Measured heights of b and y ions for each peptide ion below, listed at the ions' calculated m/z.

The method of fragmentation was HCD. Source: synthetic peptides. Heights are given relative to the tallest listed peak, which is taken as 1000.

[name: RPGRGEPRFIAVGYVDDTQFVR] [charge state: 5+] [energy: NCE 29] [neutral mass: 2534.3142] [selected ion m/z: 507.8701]
175.119[208] <y1>
211.132[14] <y3++>
234.146[11] <b4++>
254.161[5] <b2>
274.187[139] <y2>
275.161[16] <y4++>
325.685[34] <y5++>
327.178[91] <b6++>
383.198[5] <y6++>
389.556[11] <b10+++>
413.235[27] <b11+++>
421.256[556] <y3>
446.258[61] <b12+++>
465.265[559] <b13+++>
519.620[1000] <b14+++>
549.314[373] <y4>
552.642[226] <b15+++>
583.831[10] <b10++>
590.985[470] <b16+++>
619.349[31] <b11++>
629.327[536] <b17+++>
650.362[112] <y5>
653.348[13] <b6>
663.010[63] <b18+++>
668.883[17] <b12++>
697.394[228] <b13++>
705.696[21] <b19+++>
765.389[75] <y6>
778.926[118] <b14++>
880.416[107] <y7>

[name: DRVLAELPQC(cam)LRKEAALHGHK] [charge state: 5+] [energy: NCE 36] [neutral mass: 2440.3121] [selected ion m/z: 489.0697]
147.113[184] <y1>
239.630[21] <y4++>
242.648[6] <b4++>
272.135[77] <b2>
278.166[27] <b5++>
284.172[85] <y2>
296.172[9] <y5++>
331.690[4] <y6++>
341.193[104] <y3>
342.687[31] <b6++>
367.209[13] <y7++>
371.204[147] <b3>
399.229[12] <b7++>
473.926[36] <y12+++>
478.252[82] <y4>
484.288[241] <b4>
495.778[8] <y9++>
516.612[50] <y13+++>
548.963[1000] <y14+++>
555.325[351] <b5>
573.828[27] <y10++>
586.658[28] <y15+++>
591.336[24] <y5>
630.370[40] <y11++>
653.351[43] <y17+++>
662.373[19] <y6>
684.367[906] <b6>
710.385[206] <y12++>
733.410[26] <y7>
774.415[157] <y13++>
797.452[83] <b7>
822.941[69] <y14++>
990.548[5] <y9>

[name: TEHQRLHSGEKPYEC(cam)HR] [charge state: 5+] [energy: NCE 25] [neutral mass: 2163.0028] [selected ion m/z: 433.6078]
175.119[222] <y1>
231.098[147] <b2>
236.608[183] <y3++>
287.794[256] <y6+++>
312.178[188] <y2>
421.524[253] <y10+++>
431.187[1000] <y6++>
472.209[154] <y3>
495.235[199] <y7++>
523.760[156] <b9++>
588.281[436] <b10++>
599.625[250] <y14+++>
601.251[159] <y4>
652.316[132] <b5>
652.329[132] <b11++>

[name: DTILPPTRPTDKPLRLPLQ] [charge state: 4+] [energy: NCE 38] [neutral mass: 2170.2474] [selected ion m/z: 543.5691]
147.076[179] <y1>
217.082[202] <b2>
260.160[14] <y2>
330.166[61] <b3>
357.213[35] <y3>
418.771[66] <y7++>
443.250[8] <b4>
447.756[43] <b8++>
470.297[14] <y4>
482.819[15] <y8++>
544.658[51] <y14+++>
577.009[403] <y15+++>
626.398[18] <y5>
639.382[10] <y11++>
717.433[7] <y12++>
739.482[38] <y6>
767.957[58] <y13++>
816.483[1000] <y14++>
836.535[180] <y7>
865.010[354] <y15++>
921.552[11] <y16++>
964.630[124] <y8>
1277.758[22] <y11>